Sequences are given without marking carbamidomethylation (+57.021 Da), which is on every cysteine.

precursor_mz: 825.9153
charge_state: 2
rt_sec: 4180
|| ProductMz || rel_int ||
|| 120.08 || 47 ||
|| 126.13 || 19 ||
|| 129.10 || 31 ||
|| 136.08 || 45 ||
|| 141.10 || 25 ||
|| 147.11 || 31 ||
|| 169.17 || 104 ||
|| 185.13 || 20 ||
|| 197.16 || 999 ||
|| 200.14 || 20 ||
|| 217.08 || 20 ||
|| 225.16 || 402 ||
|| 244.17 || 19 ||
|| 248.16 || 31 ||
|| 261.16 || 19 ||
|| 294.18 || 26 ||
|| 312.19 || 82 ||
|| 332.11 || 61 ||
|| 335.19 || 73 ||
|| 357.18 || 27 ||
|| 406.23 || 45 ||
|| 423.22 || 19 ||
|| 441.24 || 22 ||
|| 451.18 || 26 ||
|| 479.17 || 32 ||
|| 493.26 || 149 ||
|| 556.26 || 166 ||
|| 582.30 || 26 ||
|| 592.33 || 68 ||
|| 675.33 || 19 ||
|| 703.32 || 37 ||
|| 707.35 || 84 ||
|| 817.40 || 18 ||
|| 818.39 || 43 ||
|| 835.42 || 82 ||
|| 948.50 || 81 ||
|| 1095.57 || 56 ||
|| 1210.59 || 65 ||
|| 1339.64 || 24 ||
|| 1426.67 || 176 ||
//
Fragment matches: 147.11 = y(1); 248.16 = y(2); 335.19 = y(3); 406.23 = y(4); 493.26 = y(5); 592.33 = y(6); 707.35 = y(7); 835.42 = y(8); 948.50 = y(9); 1095.57 = y(10); 1210.59 = y(11); 1339.64 = y(12); 1426.67 = y(13); 225.16 = b(2); 312.19 = b(3); 441.24 = b(4); 556.26 = b(5); 703.32 = b(6); 129.10 = y(1)-H2O; 818.39 = y(8)-NH3; 294.18 = b(3)-H2O; 423.22 = b(4)-H2O; 197.16 = a(2); 675.33 = a(6); 817.40 = precursor-NH3²⁺; 217.08 = internal SE; 261.16 = internal FL; 332.11 = internal SED; 357.18 = internal LQD; 479.17 = internal SEDF; 120.08 = immonium F
Possible identities:
1) [Delta:H(2)C(2)]-VVSEDFLQDVSASTK - fairly confident
Calculated mass: 1649.8148 Da
Intensity explained: 91%
Bond coverage: 13 of 14
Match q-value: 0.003
Protein: Poly [ADP-ribose] polymerase 1 (PARP1, P09874)
Location: 453-467
Organism: Homo sapiens

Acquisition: In terms of species, the sample is from Homo sapiens. SILAC-labelled 293T nuclear extract; pull-down with biotinylated H2A or H2AK119ub1 mononucleosomes on streptavidin beads; light and heavy eluates combined, in-gel digested; nano-LC-MS/MS on Easy nLC 1000 with Q Exactive. Experimental condition: strain: HEK293T; material: nuclear extract pull-down; extract: mononucleosome pull-down, in-gel digest; bait: H2AK119ub1 mononucleosome and unmodified H2A mononucleosome mixed. Cleaved with trypsin. Fragmentation was carried out by HCD, with Q Exactive as the instrument.